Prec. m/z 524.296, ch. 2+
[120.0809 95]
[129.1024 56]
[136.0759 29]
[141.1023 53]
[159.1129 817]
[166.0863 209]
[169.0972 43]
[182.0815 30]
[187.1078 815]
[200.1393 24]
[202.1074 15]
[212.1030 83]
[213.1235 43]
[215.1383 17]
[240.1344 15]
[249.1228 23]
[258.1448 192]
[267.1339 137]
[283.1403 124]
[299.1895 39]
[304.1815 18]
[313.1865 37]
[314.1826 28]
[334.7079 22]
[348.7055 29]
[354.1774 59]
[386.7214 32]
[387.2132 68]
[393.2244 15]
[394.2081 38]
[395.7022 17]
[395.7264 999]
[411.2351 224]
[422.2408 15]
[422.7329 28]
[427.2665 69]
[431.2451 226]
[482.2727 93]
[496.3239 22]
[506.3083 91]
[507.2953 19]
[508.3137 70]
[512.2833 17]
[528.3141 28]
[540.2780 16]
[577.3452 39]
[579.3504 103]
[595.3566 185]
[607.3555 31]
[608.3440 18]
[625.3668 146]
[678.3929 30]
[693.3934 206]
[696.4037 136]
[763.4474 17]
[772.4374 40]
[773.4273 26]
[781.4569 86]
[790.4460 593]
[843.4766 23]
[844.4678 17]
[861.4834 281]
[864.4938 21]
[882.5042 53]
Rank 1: SVAPNAKITF, high, 99%
Calculated monoisotopic mass: 1046.5760 Da; Intensity explained: 84%; Cleavages seen: 7 of 9; Source protein: Inter-alpha-trypsin inhibitor heavy chain H4 (ITIH4, Q14624); Location: 133-142; Measured neutral mass: 1046.577 Da; Order not fixed by the main ion series: S1-V2, K7-I8
Explained peaks: 120.0809: immonium F | 159.1129: a2 | 166.0863: y1 | 169.0972: b2-H2O | 187.1078: b2 | 200.1393: int AK | 212.1030: int PN | 215.1383: int IT | 240.1344: b3-H2O | 249.1228: y2-H2O | 258.1448: b3 | 267.1339: y2 | 283.1403: int APN | 314.1826: int NAK | 354.1774: int APNA | 386.7214: y7-H2O^2+ | 387.2132: y7-NH3^2+ | 395.7264: y7^2+ | 411.2351: int PNAK | 422.2408: y8-H2O^2+ | 422.7329: y8-NH3^2+ | 427.2665: int NAKI | 431.2451: y8^2+ | 508.3137: y4 | 512.2833: a6 | 540.2780: b6 | 579.3504: y5 | 625.3668: int PNAKIT | 693.3934: y6 | 763.4474: b8-H2O | 772.4374: y7-H2O | 781.4569: b8 | 790.4460: y7 | 843.4766: y8-H2O | 861.4834: y8 | 864.4938: b9-H2O | 882.5042: b9

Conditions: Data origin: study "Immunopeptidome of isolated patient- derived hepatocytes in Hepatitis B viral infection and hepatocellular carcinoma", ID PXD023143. The material is from Homo sapiens. The sample: extract: HLA-I bound peptides (immunoprecipitation). Digestion: none; peptides measured without protease treatment. Instrument used: Orbitrap Fusion Lumos. Fragmentation used: HCD.